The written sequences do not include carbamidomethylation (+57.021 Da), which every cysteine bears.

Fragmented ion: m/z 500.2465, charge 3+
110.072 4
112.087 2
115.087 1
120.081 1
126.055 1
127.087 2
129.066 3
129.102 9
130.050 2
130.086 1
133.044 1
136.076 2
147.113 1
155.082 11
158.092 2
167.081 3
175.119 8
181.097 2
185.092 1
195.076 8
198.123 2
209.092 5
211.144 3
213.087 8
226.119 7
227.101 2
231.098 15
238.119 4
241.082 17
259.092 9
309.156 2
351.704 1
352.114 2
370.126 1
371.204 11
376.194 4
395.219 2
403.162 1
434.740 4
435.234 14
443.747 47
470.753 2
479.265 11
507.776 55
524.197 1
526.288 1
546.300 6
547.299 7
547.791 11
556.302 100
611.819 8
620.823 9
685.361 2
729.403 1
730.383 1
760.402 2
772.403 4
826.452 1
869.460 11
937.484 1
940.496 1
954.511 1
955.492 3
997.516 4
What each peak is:
ion	m/z
y1 +R	175.119
y4 +GGS	376.194
y6 +GL	546.300
y7 2+ +R	351.704
y8 2+ +S	395.219
y9 2+ +P	443.747
y10 2+ +A	479.265
y11 2+ +G	507.776
y12 2+ +P	556.302
y12 3+	371.204
y13 2+ +E	620.823
b2 +EE	259.092
y1-NH3	158.092
y8-NH3	772.403
y9-NH3	869.460
y9-H2O 2+	434.740
y9-NH3 2+	435.234
y10-NH3	940.496
y10-NH3 2+	470.753
y11-NH3	997.516
y12-H2O 2+	547.299
y12-NH3 2+	547.791
y13-H2O 2+	611.819
b2-H2O	241.082
b3-H2O	370.126
b5-H2O	524.197
a2	231.098
PG-CO internal	127.087
GA internal	129.066
PG internal	155.082
PS-H2O internal	167.081
PS internal	185.092
EP-H2O internal	209.092
PGA internal	226.119
EP internal	227.101
immonium R-NH3	112.087
Top candidate: EEEPGAPSRGLGGSR (very high)
Mods: none | Molecular formula: C60H99N21O24 | Theoretical neutral mass: 1497.7172 Da | Precursor error: +0.3 ppm | Backbone bonds with an ion: 10 of 14 | Residues the ladder does not order: G10-L11, G12-S14

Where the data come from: Conditions of this sample: run type: standard. The fragments were produced by HCD. The sample consists of synthetic peptides.